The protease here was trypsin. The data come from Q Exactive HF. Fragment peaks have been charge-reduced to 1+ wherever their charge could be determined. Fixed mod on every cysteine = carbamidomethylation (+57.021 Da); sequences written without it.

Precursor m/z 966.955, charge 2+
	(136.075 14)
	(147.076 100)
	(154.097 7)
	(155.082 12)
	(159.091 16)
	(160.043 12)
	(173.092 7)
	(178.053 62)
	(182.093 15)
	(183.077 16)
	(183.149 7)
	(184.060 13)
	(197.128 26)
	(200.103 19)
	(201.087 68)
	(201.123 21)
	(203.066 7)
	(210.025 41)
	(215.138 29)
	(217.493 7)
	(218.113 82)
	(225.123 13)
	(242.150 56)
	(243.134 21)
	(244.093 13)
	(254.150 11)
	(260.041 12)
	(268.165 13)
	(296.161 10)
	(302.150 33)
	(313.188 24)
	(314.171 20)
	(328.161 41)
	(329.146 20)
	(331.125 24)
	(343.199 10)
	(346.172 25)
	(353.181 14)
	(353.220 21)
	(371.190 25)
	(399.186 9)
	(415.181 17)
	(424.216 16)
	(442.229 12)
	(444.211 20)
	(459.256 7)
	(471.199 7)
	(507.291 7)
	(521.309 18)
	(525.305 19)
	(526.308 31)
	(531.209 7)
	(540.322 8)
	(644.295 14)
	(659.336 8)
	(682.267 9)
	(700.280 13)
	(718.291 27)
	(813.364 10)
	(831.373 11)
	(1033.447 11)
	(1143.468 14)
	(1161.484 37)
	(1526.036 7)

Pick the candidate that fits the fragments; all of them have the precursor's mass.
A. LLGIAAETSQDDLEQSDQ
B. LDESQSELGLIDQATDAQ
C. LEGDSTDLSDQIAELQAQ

C, namely LEGDSTDLSDQIAELQAQ.

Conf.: 99%
Fragment annotation: y1 = 147.076 | y2-H2O = 200.103 | y2-NH3 = 201.087 | a2 = 215.138 | y2 = 218.113 | b2-H2O = 225.123 | b2 = 243.134 | internal IAE-H2O = 296.161 | internal QIA = 313.188 | internal IAE = 314.171 | y3-H2O = 328.161 | y3-NH3 = 329.146 | internal SDQ = 331.125 | y3 = 346.172 | internal ELQ-H2O = 353.181 | internal ELQ = 371.190 | b4 = 415.181 | y4-NH3 = 442.229 | internal LSDQ = 444.211 | y4 = 459.256 | y6 = 659.336 | b7-H2O = 700.280 | b7 = 718.291 | b8-H2O = 813.364 | b8 = 831.373 | b11 = 1161.484